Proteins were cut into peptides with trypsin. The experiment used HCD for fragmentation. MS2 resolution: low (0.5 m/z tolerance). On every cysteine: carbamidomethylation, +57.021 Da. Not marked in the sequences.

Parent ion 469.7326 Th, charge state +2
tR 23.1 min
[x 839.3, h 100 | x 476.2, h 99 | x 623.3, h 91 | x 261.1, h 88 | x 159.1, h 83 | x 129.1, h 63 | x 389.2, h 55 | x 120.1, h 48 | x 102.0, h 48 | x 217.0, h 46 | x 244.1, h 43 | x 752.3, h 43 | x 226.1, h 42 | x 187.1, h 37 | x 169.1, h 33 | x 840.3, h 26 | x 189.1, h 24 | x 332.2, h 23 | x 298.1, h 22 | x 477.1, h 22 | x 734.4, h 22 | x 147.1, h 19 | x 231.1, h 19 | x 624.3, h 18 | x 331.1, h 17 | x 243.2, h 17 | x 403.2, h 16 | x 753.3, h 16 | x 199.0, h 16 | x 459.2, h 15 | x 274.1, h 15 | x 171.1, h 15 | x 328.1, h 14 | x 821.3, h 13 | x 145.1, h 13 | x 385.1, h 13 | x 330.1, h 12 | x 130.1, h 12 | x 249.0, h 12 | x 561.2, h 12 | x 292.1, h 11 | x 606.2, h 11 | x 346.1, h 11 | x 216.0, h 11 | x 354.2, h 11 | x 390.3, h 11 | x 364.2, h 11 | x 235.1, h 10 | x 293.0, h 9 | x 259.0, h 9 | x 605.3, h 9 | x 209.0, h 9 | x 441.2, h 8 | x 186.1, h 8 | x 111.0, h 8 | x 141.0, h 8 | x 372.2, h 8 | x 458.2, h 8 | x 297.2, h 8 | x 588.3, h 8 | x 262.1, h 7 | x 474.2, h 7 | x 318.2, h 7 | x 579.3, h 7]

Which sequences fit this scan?
VSEFSGANK
Reliability: 99%

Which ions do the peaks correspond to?
m/z 147.1: y1
m/z 261.1: y2
m/z 332.2: y3
m/z 389.2: y4
m/z 476.2: y5
m/z 623.3: y6
m/z 752.3: y7
m/z 839.3: y8
m/z 187.1: b2
m/z 129.1: y1-H2O
m/z 243.2: y2-H2O
m/z 244.1: y2-NH3
m/z 372.2: y4-NH3
m/z 458.2: y5-H2O
m/z 459.2: y5-NH3
m/z 605.3: y6-H2O
m/z 821.3: y8-H2O
m/z 169.1: b2-H2O
m/z 298.1: b3-H2O
m/z 159.1: a2
m/z 579.3: a6
m/z 120.1: F immonium
m/z 390.3: y4 isotope
m/z 477.1: y5 isotope
m/z 624.3: y6 isotope
m/z 753.3: y7 isotope
m/z 840.3: y8 isotope

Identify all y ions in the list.
y1, y2, y3, y4, y5, y6, y7 and y8.

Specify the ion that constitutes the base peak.
m/z 839.3 is identified as y8, representing the last 8 residues (SEFSGANK), charge 1+.

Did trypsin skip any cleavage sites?
No, none.

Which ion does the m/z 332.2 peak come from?
The peak at m/z 332.2 comes from y3, that is, the last 3 residues (ANK), charge 1+.